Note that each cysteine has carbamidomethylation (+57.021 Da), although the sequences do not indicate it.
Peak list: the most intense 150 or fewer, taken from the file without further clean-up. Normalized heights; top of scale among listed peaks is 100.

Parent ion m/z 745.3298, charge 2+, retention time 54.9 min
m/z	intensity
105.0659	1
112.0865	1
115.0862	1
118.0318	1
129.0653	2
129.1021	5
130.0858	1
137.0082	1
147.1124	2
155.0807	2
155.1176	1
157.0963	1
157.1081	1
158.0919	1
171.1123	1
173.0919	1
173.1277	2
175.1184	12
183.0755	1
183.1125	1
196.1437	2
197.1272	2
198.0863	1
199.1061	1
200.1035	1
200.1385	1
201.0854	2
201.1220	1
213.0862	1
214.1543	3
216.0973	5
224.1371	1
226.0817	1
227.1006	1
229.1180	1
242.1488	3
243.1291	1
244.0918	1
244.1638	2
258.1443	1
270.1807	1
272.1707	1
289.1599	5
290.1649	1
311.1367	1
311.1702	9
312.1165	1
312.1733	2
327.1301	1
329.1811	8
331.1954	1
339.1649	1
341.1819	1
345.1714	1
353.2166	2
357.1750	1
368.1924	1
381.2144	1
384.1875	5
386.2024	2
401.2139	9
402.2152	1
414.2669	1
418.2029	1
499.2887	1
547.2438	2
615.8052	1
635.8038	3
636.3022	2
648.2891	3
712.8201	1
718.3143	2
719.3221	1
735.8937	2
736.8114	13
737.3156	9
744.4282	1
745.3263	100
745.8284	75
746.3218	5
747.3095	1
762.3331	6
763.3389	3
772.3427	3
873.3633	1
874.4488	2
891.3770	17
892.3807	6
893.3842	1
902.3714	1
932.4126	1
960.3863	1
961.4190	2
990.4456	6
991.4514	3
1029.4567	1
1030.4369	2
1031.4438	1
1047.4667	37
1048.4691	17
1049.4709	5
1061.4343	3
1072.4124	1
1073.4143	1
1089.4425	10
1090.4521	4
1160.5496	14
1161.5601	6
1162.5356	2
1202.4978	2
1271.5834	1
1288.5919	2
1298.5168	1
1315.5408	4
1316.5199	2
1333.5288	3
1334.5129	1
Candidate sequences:
1. RMGPSGGEGMEPER | 99%
PTMs: none
Precursor mass error: +0.1 ppm
Intensity explained: 53%
Bonds covered: 8 of 13
Measured neutral mass: 1488.645 Da
Termini: one end was not made by the enzyme
Marked peaks:
m/z 112.0865: Imm-R-NH3
m/z 157.1081: y1-H2O
m/z 158.0919: y1-NH3
m/z 175.1184: y1
m/z 226.0817: int. GGE-H2O
m/z 244.0918: int. GGE
m/z 345.1714: b3
m/z 384.1875: y3-NH3
m/z 401.2139: y3
m/z 402.2152: y3 13C
m/z 718.3143: y6
m/z 719.3221: y6 13C
m/z 736.8114: precursor-NH3++
m/z 737.3156: precursor-NH3++ 13C
m/z 745.3263: precursor++
m/z 745.8284: precursor++ 13C
m/z 772.3427: b8
m/z 960.3863: b10
m/z 961.4190: y9
m/z 1030.4369: y10-H2O
m/z 1031.4438: y10-H2O 13C
m/z 1072.4124: b11-NH3
m/z 1073.4143: b11-NH3 13C
m/z 1089.4425: b11
m/z 1090.4521: b11 13C
m/z 1202.4978: y12
m/z 1298.5168: b13-NH3
m/z 1315.5408: b13
m/z 1316.5199: y13-NH3
m/z 1333.5288: y13

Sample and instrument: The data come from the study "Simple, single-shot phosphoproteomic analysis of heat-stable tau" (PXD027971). The study covers Macaca mulatta and Rattus norvegicus. Recorded for this sample: material: dorsolateral prefrontal cortex; time: 15.5 years of age; age group: young; extract: heat-stable fraction, total lysate (unenriched). Protease: trypsin. Which instrument? Q Exactive.